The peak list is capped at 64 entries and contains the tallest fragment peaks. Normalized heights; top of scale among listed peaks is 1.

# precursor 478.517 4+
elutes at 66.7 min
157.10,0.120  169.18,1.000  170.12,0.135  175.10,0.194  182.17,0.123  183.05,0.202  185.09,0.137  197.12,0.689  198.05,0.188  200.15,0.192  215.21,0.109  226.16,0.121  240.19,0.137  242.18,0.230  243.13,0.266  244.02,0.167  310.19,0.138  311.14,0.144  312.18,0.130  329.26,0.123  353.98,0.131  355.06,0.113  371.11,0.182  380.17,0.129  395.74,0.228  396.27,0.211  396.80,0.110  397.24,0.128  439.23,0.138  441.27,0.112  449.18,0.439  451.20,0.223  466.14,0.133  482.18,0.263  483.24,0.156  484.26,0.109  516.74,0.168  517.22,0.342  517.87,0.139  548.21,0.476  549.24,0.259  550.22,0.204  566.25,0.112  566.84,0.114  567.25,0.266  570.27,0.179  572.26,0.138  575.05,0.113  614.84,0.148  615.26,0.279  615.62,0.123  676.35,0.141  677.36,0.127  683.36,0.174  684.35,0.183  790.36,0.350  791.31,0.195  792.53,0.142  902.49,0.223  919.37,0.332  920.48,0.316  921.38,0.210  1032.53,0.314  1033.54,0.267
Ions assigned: 175.10 is y1 +R; 449.18 is y3 +C(+57.02)N; 548.21 is y4 +V; 676.35 is y5 +K; 790.36 is y6 +N; 395.74 is y6 2+; 919.37 is y7 +E; 1032.53 is y8 +I; 517.22 is y8 2+; 566.25 is y9 2+ +V; 614.84 is y10 2+ +P; 242.18 is b2 +LK; 371.11 is b3 +E; 570.27 is b5 +AQ; 683.36 is b6 +L; 157.10 is y1-H2O; 791.31 is y6 13C
Peptide candidates:
1) LKEAQLPVIENKVC(+57.02)NR | 0.99
Cleavages seen: 12 of 15
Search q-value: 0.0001
Protein match: Plasminogen (Plg, P20918)
Measured neutral mass: 1910.039 Da
Order not fixed by the main ion series: L1-K2, A4-Q5, C14-N15

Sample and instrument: This one is from Mus musculus. Digestion of the proteins employed trypsin. Fragments were measured at unit resolution, so match them within 0.5 m/z.